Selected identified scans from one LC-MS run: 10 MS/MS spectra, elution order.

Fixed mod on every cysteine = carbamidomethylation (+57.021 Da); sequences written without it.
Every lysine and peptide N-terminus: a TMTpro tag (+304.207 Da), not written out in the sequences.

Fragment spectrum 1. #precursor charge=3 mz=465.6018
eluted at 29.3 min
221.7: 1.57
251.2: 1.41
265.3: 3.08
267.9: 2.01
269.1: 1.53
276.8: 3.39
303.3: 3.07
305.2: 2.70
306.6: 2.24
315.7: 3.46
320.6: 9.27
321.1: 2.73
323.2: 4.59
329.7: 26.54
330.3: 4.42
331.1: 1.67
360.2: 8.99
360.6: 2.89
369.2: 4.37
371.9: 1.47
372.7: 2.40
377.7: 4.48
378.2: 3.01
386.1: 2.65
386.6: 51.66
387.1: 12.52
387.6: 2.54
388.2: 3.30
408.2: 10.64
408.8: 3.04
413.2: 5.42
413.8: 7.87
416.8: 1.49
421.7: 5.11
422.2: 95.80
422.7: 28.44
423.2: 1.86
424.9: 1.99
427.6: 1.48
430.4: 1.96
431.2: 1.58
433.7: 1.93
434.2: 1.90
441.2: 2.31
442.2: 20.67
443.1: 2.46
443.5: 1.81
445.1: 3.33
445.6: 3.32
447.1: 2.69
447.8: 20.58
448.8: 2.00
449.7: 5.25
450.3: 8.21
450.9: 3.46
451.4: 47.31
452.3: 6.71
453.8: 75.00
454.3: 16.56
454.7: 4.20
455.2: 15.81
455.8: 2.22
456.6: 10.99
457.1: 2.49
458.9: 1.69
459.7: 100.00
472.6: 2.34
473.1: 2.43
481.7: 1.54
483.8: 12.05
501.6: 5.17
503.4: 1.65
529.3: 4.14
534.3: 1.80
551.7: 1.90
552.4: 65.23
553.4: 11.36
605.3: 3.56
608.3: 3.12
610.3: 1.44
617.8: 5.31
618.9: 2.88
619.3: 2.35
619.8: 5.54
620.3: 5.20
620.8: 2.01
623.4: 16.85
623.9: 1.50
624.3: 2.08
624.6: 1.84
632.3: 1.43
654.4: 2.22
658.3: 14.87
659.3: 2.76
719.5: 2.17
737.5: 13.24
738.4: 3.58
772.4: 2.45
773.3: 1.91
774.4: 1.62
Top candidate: HSENATK
Estimated confidence: near certain
Monoisotopic mass: 1393.7811 Da; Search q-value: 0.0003
Assignments: [(451.4, "y1"), (552.4, "y2"), (623.4, "y3"), (737.5, "y4"), (369.2, "y4^2+"), (442.2, "b1"), (529.3, "b2"), (658.3, "b3"), (329.7, "b3^2+"), (772.4, "b4"), (386.6, "b4^2+"), (422.2, "b5^2+"), (360.2, "y4-H2O^2+"), (459.7, "p-H2O^3+"), (443.1, "b1 iso1"), (452.3, "y1 iso1"), (553.4, "y2 iso1"), (659.3, "b3 iso1"), (738.4, "y4 iso1")]

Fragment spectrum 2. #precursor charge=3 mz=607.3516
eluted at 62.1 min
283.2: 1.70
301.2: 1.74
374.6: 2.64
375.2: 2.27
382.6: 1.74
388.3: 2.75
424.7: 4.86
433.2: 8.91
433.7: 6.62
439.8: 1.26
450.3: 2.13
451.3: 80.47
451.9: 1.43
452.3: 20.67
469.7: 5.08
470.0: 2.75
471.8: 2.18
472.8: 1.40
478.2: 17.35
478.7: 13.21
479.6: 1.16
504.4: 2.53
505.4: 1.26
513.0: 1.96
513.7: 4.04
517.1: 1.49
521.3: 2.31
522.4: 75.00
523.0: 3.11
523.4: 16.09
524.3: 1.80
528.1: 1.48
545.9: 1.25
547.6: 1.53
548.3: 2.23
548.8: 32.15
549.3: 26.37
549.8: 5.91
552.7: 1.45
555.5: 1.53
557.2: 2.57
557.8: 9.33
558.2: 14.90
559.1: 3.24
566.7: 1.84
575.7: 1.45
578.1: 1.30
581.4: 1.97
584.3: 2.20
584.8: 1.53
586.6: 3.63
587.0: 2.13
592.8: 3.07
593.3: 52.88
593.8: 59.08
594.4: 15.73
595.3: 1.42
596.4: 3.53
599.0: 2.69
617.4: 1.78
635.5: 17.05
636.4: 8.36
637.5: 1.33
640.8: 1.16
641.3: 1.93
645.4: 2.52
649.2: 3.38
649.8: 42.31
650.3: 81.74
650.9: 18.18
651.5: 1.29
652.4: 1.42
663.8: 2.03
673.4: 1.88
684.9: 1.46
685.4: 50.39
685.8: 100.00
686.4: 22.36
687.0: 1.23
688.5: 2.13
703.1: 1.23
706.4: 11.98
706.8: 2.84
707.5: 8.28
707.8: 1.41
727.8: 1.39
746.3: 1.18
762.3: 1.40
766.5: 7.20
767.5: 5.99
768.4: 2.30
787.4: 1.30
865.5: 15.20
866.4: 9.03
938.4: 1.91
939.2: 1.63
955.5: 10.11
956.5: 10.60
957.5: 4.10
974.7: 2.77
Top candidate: EPNPEATAALAK
Estimated confidence: near certain
Monoisotopic mass: 1819.0337 Da; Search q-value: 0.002
Assignments: [(451.3, "y1"), (522.4, "y2"), (635.5, "y3"), (706.4, "y4"), (471.8, "b6^2+"), (558.2, "b8^2+"), (593.8, "b9^2+"), (650.3, "b10^2+"), (685.8, "b11^2+"), (433.2, "y1-H2O"), (504.4, "y2-H2O"), (688.5, "y4-H2O"), (548.8, "b8-H2O^2+"), (636.4, "y3 iso1")]

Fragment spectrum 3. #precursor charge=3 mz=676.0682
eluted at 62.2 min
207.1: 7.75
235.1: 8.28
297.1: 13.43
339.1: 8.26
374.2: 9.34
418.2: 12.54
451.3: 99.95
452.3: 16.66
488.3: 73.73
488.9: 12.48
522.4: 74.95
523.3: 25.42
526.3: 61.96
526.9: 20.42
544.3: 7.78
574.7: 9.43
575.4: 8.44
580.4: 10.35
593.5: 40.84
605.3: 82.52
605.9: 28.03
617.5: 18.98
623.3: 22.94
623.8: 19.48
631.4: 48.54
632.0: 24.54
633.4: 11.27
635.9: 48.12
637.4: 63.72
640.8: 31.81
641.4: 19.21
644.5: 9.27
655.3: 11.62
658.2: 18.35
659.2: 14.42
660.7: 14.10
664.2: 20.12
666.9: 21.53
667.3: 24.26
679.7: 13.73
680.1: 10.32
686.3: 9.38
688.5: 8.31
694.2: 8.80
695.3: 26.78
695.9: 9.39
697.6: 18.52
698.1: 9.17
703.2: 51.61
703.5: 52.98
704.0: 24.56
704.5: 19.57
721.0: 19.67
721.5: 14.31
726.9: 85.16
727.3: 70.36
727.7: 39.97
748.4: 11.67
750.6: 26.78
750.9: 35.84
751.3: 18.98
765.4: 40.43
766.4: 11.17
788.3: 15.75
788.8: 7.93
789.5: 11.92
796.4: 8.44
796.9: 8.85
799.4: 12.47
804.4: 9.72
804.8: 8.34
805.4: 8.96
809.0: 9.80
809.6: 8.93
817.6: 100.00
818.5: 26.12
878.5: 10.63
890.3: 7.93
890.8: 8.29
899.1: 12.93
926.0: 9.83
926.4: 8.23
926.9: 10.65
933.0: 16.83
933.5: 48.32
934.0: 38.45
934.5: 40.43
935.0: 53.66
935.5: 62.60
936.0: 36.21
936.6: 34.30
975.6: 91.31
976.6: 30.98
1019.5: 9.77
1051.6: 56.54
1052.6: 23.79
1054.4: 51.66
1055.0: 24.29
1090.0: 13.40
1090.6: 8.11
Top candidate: IQGTIPHPIQGEK
Estimated confidence: near certain
Monoisotopic mass: 2025.1868 Da; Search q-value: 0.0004
Assignments: [(451.3, "y1"), (580.4, "y2"), (637.4, "y3"), (765.4, "y4"), (878.5, "y5"), (975.6, "y6"), (488.3, "y6^2+"), (605.3, "y8^2+"), (418.2, "b1"), (817.6, "b5"), (1051.6, "b7"), (526.3, "b7^2+"), (631.4, "b9^2+"), (788.8, "b12^2+"), (748.4, "y4-NH3"), (452.3, "y1 iso1"), (766.4, "y4 iso1"), (818.5, "b5 iso1"), (976.6, "y6 iso1"), (1052.6, "b7 iso1")]

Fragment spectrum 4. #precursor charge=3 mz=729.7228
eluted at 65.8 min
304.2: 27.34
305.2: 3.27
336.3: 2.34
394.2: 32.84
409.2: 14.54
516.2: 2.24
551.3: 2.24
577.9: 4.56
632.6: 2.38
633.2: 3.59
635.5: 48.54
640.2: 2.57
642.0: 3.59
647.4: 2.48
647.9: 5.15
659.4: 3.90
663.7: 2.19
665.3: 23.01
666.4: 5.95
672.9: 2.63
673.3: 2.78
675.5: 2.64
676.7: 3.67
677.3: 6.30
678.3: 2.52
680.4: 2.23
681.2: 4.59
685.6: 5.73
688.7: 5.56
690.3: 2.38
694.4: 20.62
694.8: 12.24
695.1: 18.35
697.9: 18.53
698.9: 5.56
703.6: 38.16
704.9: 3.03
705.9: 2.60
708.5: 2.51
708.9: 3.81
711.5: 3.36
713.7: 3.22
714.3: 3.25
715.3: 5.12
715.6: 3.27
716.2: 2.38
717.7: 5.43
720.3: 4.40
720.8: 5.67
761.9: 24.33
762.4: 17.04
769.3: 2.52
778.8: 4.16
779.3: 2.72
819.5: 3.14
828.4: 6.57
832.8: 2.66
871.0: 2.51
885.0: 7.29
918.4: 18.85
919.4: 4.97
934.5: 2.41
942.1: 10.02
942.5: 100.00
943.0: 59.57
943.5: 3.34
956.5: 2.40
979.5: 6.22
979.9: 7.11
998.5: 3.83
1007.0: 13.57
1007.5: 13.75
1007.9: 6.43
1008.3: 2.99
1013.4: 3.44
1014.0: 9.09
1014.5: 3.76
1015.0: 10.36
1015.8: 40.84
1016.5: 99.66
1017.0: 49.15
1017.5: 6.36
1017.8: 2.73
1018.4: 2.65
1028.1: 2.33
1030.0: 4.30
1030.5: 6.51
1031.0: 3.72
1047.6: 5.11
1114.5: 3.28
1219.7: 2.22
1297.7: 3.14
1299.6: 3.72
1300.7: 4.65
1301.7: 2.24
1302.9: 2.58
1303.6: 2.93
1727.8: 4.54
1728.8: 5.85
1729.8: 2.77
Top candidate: GSTDGKDWTVLDER
Estimated confidence: near certain
Monoisotopic mass: 2186.1465 Da; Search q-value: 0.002
Assignments: [(304.2, "y2"), (918.4, "y7"), (761.9, "y10^2+"), (665.3, "b4"), (635.5, "b7^2+"), (778.8, "b9^2+"), (828.4, "b10^2+"), (885.0, "b11^2+"), (942.5, "b12^2+"), (1007.5, "b13^2+"), (714.3, "y6-H2O"), (694.4, "a5"), (666.4, "b4 iso1"), (919.4, "y7 iso1")]

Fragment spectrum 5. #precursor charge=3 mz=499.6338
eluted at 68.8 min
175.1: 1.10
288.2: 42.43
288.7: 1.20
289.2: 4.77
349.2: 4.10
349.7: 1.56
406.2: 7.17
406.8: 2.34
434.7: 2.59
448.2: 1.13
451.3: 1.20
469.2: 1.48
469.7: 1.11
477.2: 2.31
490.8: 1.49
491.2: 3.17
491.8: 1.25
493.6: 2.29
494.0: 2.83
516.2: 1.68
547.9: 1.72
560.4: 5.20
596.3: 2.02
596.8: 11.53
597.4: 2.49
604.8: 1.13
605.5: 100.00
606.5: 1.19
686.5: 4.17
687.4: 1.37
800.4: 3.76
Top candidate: ALAHNGLLDIR
Estimated confidence: near certain
Monoisotopic mass: 1495.8796 Da; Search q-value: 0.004
Assignments: [(288.2, "y2"), (686.5, "y6"), (800.4, "y7"), (560.4, "b3"), (349.2, "b4^2+"), (406.2, "b5^2+"), (434.7, "b6^2+"), (491.2, "b7^2+"), (605.5, "b9^2+"), (596.3, "b9-H2O^2+"), (494.0, "p-H2O^3+"), (687.4, "y6 iso1")]

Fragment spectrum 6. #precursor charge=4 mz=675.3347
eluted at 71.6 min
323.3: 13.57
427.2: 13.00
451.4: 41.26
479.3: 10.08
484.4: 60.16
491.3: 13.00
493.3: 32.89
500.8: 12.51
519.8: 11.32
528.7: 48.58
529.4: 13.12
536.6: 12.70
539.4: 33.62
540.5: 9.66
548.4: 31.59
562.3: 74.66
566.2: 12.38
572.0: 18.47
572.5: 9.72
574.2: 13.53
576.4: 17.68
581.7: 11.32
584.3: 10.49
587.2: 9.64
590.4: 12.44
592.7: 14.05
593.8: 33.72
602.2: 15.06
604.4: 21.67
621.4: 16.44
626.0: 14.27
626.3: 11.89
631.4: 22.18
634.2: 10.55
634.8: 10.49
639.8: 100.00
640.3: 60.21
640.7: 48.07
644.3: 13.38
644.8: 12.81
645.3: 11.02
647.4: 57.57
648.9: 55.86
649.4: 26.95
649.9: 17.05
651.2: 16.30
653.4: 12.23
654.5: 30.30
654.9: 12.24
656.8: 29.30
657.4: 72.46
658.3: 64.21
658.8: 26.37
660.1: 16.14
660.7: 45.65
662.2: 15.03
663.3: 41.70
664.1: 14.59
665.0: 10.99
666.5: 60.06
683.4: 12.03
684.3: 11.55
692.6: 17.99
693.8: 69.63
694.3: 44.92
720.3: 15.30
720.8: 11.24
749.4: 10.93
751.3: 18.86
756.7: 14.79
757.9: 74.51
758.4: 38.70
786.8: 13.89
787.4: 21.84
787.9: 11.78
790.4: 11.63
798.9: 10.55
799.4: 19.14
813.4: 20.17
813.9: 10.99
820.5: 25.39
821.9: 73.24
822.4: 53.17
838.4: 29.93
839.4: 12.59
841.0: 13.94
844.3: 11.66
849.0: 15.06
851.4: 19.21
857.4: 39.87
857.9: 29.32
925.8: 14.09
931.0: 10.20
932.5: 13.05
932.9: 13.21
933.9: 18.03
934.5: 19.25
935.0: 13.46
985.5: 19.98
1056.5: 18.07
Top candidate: YAPDSFAQQAESVHFEGVQQR
Estimated confidence: near certain
Monoisotopic mass: 2697.3108 Da; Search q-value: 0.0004
Assignments: [(587.2, "y5"), (593.8, "y10^2+"), (693.8, "y12^2+"), (757.9, "y13^2+"), (821.9, "y14^2+"), (548.4, "y14^3+"), (857.4, "y15^2+"), (931.0, "y16^2+"), (539.4, "b2"), (751.3, "b4"), (838.4, "b5"), (985.5, "b6"), (692.6, "b10^2+"), (1056.5, "b7 or b16^2+"), (540.5, "b2 iso1"), (839.4, "b5 iso1")]

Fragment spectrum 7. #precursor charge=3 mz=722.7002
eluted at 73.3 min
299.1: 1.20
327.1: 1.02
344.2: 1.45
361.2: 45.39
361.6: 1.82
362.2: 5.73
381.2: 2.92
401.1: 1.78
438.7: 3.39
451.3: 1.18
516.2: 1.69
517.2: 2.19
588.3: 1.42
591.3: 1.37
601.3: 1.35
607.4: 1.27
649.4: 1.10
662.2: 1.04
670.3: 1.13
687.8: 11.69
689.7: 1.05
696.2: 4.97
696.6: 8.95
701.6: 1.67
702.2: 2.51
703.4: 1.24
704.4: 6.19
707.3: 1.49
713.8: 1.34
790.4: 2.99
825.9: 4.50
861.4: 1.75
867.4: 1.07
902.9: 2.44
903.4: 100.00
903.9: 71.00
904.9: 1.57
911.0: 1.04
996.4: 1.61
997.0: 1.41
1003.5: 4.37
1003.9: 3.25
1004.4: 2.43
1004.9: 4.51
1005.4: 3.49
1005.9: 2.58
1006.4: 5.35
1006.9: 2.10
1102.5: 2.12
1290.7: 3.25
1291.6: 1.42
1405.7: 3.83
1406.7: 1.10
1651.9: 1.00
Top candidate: GGTALPGGFIDDREDWR
Estimated confidence: very likely
Monoisotopic mass: 2165.0826 Da; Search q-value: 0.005
Assignments: [(361.2, "y2"), (381.2, "y5^2+"), (438.7, "y6^2+"), (902.9, "y16^2+"), (704.4, "b5"), (1290.7, "b11"), (1405.7, "b12"), (903.9, "b15^2+"), (1291.6, "b11 iso1"), (1406.7, "b12 iso1")]

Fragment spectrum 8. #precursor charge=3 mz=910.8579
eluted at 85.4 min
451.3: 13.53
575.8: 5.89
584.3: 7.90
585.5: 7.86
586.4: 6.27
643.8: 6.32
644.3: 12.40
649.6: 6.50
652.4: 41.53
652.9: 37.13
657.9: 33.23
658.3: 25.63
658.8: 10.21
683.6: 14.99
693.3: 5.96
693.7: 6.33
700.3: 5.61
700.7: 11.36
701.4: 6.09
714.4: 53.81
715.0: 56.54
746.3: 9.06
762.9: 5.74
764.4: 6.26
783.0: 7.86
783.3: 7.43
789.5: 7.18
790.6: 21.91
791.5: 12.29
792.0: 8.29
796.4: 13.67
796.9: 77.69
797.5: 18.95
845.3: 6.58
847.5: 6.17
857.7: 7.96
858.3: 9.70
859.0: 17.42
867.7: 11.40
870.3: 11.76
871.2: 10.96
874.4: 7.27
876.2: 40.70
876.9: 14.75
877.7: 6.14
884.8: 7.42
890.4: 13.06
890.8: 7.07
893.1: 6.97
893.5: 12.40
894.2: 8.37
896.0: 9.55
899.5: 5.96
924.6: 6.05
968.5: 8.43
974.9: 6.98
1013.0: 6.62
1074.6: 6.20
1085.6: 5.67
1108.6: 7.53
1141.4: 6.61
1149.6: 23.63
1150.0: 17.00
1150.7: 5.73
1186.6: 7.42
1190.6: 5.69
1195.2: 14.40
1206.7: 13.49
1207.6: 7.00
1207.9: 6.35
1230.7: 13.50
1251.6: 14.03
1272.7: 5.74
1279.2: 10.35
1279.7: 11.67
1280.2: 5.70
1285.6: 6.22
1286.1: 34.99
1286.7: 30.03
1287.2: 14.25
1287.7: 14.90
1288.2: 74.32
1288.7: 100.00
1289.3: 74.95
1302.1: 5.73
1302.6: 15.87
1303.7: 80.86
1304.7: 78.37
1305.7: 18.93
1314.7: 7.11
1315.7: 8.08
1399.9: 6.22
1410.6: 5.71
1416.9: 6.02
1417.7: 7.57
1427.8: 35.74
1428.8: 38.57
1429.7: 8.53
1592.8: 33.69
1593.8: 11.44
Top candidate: EGVREPLTQLPGPQQIVQLAPR
Estimated confidence: near certain
Monoisotopic mass: 2729.5513 Da; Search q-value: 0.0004
Assignments: [(584.3, "y5"), (796.4, "y7"), (924.6, "y8"), (1149.6, "y10"), (1206.7, "y11"), (1303.7, "y12"), (652.4, "y12^2+"), (1416.9, "y13"), (746.3, "b4"), (1085.6, "b7"), (1186.6, "b8"), (1314.7, "b9"), (657.9, "b9^2+"), (1427.8, "b10"), (762.9, "b11^2+"), (968.5, "b15^2+"), (1195.2, "b19^2+"), (1279.2, "b21^2+"), (847.5, "a5"), (714.4, "b10^2+ or y19^3+"), (1286.7, "a9 or y12-NH3"), (1207.6, "y11 iso1"), (1304.7, "y12 iso1"), (1428.8, "b10 iso1")]

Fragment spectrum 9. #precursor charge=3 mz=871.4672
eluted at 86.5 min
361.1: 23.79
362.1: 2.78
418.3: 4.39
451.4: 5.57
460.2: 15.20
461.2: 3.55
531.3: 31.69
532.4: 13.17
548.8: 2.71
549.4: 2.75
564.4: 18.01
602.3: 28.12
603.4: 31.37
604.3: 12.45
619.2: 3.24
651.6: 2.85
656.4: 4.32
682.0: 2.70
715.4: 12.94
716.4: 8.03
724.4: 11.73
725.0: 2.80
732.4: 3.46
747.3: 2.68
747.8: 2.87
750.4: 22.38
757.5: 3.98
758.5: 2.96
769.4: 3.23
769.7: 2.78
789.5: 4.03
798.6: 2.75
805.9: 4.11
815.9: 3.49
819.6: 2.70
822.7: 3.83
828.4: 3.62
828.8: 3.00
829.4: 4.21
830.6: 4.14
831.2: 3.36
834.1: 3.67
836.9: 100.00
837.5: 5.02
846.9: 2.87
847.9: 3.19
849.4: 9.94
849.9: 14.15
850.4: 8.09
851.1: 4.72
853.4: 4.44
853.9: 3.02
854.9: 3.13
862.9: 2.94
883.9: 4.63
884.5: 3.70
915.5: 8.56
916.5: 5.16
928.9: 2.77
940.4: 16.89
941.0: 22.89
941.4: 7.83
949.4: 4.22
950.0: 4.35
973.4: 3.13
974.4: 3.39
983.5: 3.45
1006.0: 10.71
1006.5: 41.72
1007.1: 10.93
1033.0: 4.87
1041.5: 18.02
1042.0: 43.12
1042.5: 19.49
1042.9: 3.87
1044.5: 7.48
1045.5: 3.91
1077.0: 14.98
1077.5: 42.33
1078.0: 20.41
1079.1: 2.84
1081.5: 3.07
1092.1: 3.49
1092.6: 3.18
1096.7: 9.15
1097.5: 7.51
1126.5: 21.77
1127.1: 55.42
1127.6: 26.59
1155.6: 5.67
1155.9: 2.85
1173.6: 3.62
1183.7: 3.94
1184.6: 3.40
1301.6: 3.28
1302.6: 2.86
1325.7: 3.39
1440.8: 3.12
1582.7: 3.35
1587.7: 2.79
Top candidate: INAPGPELSGAEQESLLAAVGER
Estimated confidence: near certain
Monoisotopic mass: 2611.3778 Da; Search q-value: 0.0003
Assignments: [(361.1, "y3"), (460.2, "y4"), (531.3, "y5"), (602.3, "y6"), (715.4, "y7"), (828.4, "y8"), (915.5, "y9"), (1044.5, "y10"), (1301.6, "y12"), (418.3, "b1"), (603.4, "b3"), (757.5, "b5"), (983.5, "b7"), (1096.7, "b8"), (1183.7, "b9"), (656.4, "b11^2+"), (1440.8, "b12"), (849.9, "b14^2+"), (949.4, "b16^2+"), (1006.5, "b17^2+"), (1042.0, "b18^2+"), (1077.5, "b19^2+"), (1127.1, "b20^2+"), (940.4, "b16-H2O^2+"), (750.4, "y15-NH3^2+ or y15-H2O^2+"), (362.1, "y3 iso1"), (461.2, "y4 iso1"), (604.3, "b3 iso1"), (916.5, "y9 iso1"), (1045.5, "y10 iso1"), (1097.5, "b8 iso1"), (1184.6, "b9 iso1"), (1302.6, "y12 iso1")]

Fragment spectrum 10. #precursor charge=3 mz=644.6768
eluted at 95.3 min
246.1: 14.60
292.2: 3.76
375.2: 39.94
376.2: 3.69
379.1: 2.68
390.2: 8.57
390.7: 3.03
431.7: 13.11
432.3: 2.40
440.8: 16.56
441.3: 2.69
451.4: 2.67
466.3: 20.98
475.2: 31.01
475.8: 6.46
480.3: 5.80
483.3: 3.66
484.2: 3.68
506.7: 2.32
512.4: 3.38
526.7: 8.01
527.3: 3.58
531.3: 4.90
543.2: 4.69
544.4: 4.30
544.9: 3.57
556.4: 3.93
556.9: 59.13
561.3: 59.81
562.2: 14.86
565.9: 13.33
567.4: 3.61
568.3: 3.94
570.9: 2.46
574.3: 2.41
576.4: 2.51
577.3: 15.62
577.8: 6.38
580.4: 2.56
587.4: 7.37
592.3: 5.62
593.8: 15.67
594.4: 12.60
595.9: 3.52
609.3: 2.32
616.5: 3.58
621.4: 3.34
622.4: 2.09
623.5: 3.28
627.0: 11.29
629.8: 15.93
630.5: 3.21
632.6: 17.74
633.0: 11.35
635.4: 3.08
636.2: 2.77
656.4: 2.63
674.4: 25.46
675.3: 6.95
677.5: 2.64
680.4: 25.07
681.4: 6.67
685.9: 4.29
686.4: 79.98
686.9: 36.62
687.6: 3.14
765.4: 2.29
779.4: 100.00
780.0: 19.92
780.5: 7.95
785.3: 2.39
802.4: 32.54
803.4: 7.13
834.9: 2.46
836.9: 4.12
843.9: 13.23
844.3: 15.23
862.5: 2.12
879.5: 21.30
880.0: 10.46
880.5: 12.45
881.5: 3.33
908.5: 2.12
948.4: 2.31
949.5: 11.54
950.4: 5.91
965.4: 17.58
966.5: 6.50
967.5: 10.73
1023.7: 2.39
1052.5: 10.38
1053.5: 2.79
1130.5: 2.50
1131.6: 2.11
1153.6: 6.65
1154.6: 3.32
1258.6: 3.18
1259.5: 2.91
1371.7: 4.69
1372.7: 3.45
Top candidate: DFIVTSYQLWEAR
Estimated confidence: near certain
Monoisotopic mass: 1931.0114 Da; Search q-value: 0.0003
Assignments: [(246.1, "y2"), (375.2, "y3"), (561.3, "y4"), (674.4, "y5"), (802.4, "y6"), (965.4, "y7"), (483.3, "y7^2+"), (1052.5, "y8"), (526.7, "y8^2+"), (1153.6, "y9"), (577.3, "y9^2+"), (627.0, "y10^2+"), (567.4, "b2"), (680.4, "b3"), (390.2, "b4^2+"), (440.8, "b5^2+"), (967.5, "b6"), (1130.5, "b7"), (565.9, "b7^2+"), (1258.6, "b8"), (629.8, "b8^2+"), (1371.7, "b9"), (686.4, "b9^2+"), (844.3, "b11^2+"), (879.5, "b12^2+"), (862.5, "b5-H2O"), (949.5, "b6-H2O"), (475.2, "b6-H2O^2+"), (556.9, "b7-H2O^2+"), (779.4, "b4 or b10^2+"), (376.2, "y3 iso1"), (562.2, "y4 iso1"), (675.3, "y5 iso1"), (681.4, "b3 iso1"), (803.4, "y6 iso1"), (950.4, "b6-H2O iso1"), (966.5, "y7 iso1"), (1053.5, "y8 iso1"), (1131.6, "b7 iso1"), (1154.6, "y9 iso1"), (1259.5, "b8 iso1"), (1372.7, "b9 iso1")]

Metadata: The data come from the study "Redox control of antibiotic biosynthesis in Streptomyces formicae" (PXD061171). The sample is from Streptomyces formicae. Experimental condition: material: whole-cell biomass; medium: SFM agar; time: 5 days growth. Protease used: trypsin. How were the spectra acquired? On Orbitrap Eclipse, using CID. Fragment m/z values are accurate only to about 0.5.